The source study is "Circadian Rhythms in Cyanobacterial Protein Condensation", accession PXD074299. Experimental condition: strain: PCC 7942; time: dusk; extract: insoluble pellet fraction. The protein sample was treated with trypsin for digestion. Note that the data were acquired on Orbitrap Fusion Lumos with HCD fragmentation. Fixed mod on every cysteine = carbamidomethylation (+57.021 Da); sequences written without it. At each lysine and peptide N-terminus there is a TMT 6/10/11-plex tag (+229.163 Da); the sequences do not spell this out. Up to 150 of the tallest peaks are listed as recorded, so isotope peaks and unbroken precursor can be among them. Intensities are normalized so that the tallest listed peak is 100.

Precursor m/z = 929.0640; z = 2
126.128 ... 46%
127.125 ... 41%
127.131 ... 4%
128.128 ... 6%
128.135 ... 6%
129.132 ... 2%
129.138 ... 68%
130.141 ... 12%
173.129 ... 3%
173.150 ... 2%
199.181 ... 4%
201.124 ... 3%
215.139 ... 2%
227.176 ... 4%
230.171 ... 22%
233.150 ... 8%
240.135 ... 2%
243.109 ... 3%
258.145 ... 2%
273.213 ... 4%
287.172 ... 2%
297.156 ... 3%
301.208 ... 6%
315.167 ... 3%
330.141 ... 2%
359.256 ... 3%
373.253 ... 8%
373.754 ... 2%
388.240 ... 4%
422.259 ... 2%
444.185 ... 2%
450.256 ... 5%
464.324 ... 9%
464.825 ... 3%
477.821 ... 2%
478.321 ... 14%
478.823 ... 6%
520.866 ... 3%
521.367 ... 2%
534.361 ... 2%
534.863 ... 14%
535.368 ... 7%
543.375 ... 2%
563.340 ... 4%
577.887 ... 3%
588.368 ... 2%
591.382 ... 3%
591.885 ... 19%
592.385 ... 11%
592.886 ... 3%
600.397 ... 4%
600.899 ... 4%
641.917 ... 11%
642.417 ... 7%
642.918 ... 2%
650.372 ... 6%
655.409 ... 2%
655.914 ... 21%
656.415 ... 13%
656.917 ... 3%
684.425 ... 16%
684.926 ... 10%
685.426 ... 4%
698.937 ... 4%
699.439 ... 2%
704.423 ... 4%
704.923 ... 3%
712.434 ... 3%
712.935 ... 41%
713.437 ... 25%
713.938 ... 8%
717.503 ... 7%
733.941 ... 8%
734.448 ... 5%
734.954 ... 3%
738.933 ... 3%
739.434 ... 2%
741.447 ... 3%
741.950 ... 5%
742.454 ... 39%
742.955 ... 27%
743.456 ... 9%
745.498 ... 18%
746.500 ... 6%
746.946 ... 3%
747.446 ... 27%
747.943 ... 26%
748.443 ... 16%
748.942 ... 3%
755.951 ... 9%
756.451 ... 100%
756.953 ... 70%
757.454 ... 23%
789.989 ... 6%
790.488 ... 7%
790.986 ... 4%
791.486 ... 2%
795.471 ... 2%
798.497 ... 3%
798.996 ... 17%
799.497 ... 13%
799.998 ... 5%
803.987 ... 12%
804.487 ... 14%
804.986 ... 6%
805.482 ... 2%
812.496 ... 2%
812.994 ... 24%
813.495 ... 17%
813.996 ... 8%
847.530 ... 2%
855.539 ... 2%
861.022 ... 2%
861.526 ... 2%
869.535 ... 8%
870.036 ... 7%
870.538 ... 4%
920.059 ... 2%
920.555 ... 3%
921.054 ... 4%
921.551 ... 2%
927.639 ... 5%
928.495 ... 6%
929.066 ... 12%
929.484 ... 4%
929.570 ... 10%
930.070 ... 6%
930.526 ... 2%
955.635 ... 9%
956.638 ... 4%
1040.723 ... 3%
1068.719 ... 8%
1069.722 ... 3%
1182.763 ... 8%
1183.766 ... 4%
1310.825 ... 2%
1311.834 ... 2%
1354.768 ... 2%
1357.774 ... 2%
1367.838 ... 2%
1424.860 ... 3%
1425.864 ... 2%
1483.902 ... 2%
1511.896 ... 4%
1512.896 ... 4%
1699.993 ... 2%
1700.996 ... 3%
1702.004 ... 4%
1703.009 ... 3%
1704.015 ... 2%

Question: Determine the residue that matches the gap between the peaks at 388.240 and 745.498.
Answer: gap=357.258; residue=lysine (K) with a TMT 6/10/11-plex tag; residue mass=357.258

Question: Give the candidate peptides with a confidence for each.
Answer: ASKPLLNQGGSILT (secure, 99%)

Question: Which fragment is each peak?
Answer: 233.150: y2 +LT; 301.208: b1 +A; 388.240: b2 +S; 745.498: b3 +K; 955.635: b5 +PL; 1068.719: b6 +L; 1182.763: b7 +N; 591.885: b7^2; 1310.825: b8 +Q; 655.914: b8^2; 1367.838: b9 +G; 684.425: b9^2; 1424.860: b10 +G; 712.935: b10^2; 1511.896: b11 +S; 756.451: b11^2; 812.994: b12^2 +I; 869.535: b13^2 +L; 215.139: y2-H2O; 704.423: b10-NH3^2; 747.446: b11-H2O^2; 803.987: b12-H2O^2; 804.487: b12-NH3^2; 861.022: b13-NH3^2; 273.213: a1; 717.503: a3; 927.639: a5; 1040.723: a6; 1483.902: a11; 920.059: precursor-H2O^2; 920.555: precursor-NH3^2; 929.066: precursor^2; 173.129: int. SI-CO; 199.181: int. LL-CO; 201.124: int. SI; 227.176: int. LL; 240.135: int. GSI-H2O; 243.109: int. NQ; 258.145: int. GSI; 315.167: int. GGSI; 330.141: int. QGGS; 230.171: cleaved tag; 126.128: reporter ion; 127.125: reporter ion; 127.131: reporter ion; 128.128: reporter ion; 128.135: reporter ion; 129.132: reporter ion; 129.138: reporter ion; 130.141: reporter ion; 592.385: b7^2 isotope; 592.886: b7^2 2nd isotope; 656.415: b8^2 isotope; 656.917: b8^2 2nd isotope; 684.926: b9^2 isotope; 685.426: b9^2 2nd isotope; 704.923: b10-NH3^2 isotope; 713.437: b10^2 isotope; 713.938: b10^2 2nd isotope; 746.500: b3 isotope; 747.943: b11-H2O^2 isotope; 748.443: b11-H2O^2 2nd isotope; 748.942: b11-H2O^2 3rd isotope; 756.953: b11^2 isotope; 757.454: b11^2 2nd isotope; 804.986: b12-NH3^2 isotope; 805.482: b12-NH3^2 2nd isotope; 813.495: b12^2 isotope; 813.996: b12^2 2nd isotope; 861.526: b13-NH3^2 isotope; 870.036: b13^2 isotope; 870.538: b13^2 2nd isotope; 921.054: precursor-NH3^2 isotope; 921.551: precursor-NH3^2 2nd isotope; 929.570: precursor^2 isotope; 930.070: precursor^2 2nd isotope; 956.638: b5 isotope; 1069.722: b6 isotope; 1183.766: b7 isotope; 1311.834: b8 isotope; 1425.864: b10 isotope; 1512.896: b11 isotope